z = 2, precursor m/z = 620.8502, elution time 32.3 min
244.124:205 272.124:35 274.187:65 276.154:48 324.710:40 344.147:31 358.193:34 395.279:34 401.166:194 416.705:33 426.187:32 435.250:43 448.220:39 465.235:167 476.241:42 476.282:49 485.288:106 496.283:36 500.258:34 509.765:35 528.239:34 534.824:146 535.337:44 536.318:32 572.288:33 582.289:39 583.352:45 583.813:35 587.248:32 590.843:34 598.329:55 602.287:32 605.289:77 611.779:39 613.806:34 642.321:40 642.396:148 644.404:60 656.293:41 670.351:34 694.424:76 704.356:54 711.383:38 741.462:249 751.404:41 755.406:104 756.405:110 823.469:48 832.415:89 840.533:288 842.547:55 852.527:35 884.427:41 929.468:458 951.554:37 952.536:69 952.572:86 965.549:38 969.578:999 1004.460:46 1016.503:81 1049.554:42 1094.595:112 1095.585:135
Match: [Carbamidomethyl]-DVEVVRPLEK
Estimated probability: 0.75
Not ruled out: D[Carbamidomethyl]VEVVRPLEK, probability 0.15
Species: Homo sapiens
Neutral mass: 1239.686 Da
Labelled peaks for the leading candidate:
244.124 205 ?
272.124 35 b2
274.187 65 ?
276.154 48 y2
324.710 40 ?
344.147 31 ?
358.193 34 ?
395.279 34 ?
401.166 194 b3
416.705 33 ?
426.187 32 ?
435.250 43 ?
448.220 39 ?
465.235 167 ?
476.241 42 ?
476.282 49 y8-H2O^2+
485.288 106 y8^2+
496.283 36 ?
500.258 34 ?
509.765 35 ?
528.239 34 ?
534.824 146 y9^2+
535.337 44 ?
536.318 32 ?
572.288 33 ?
582.289 39 ?
583.352 45 ?
583.813 35 ?
587.248 32 ?
590.843 34 ?
598.329 55 ?
602.287 32 ?
605.289 77 ?
611.779 39 ?
613.806 34 ?
642.321 40 ?
642.396 148 y5
644.404 60 ?
656.293 41 ?
670.351 34 ?
694.424 76 ?
704.356 54 ?
711.383 38 ?
741.462 249 y6
751.404 41 ?
755.406 104 b6
756.405 110 ?
823.469 48 ?
832.415 89 ?
840.533 288 y7
842.547 55 ?
852.527 35 ?
884.427 41 ?
929.468 458 ?
951.554 37 y8-H2O
952.536 69 y8-NH3
952.572 86 ?
965.549 38 b8
969.578 999 y8
1004.460 46 ?
1016.503 81 ?
1049.554 42 ?
1094.595 112 b9
1095.585 135 ?

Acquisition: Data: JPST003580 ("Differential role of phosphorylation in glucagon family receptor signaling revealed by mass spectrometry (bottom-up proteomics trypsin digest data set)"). The specimen is from Homo sapiens. The sample: strain: FreeStyle 293-F; material: cells; treatment: glucagon (1-29); dose: 1 µM; time: 10 min. Proteins were cut into peptides with trypsin.